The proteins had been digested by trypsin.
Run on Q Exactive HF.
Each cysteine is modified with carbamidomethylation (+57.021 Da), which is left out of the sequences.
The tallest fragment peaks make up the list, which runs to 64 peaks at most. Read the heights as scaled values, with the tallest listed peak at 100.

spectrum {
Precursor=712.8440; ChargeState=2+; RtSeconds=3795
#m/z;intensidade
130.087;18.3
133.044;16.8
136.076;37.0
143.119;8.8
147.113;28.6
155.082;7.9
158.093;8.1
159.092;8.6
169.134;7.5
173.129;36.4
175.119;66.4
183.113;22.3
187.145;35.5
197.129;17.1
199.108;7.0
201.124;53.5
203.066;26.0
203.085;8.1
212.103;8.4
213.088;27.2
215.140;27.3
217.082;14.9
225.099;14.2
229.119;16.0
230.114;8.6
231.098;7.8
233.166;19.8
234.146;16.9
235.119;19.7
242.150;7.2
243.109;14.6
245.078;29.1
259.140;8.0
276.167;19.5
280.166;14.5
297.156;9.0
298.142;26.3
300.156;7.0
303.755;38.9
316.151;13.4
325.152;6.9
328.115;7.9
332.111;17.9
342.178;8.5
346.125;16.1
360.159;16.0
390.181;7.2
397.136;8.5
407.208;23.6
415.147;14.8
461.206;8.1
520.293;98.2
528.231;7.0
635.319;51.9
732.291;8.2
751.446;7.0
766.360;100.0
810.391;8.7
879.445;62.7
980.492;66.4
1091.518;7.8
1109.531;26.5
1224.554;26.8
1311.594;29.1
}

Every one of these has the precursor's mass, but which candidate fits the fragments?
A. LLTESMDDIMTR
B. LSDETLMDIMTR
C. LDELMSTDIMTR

B, peptide LSDETLMDIMTR. Ion matches (b and y): 6 for A, 13 for B and 7 for C.

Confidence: very high
Explained peaks: y(6) at 766.360; y(4) at 520.293; y(1) at 175.119; y(8) at 980.492; y(7) at 879.445; b(2) at 201.124; y(5) at 635.319; a(2) at 173.129; int. TL-CO at 187.145; y(11) at 1311.594; int. DE at 245.078; int. TL at 215.140; int. ET-H2O at 213.088; y(10) at 1224.554; y(9) at 1109.531; b(3)-H2O at 298.142; int. SD at 203.066; y(3) at 407.208; b(2)-H2O at 183.113; y(2) at 276.167; int. SDE at 332.111; int. TL-H2O at 197.129; int. DET at 346.125; int. LMD at 360.159; int. DI at 229.119; int. DE-CO at 217.082; b(3) at 316.151; y(1)-NH3 at 158.093; int. TLMD at 461.206; y(2)-NH3 at 259.140; int. DET-H2O at 328.115; int. ET at 231.098; y(9)-H2O at 1091.518; y(3)-NH3 at 390.181; b(5)-H2O at 528.231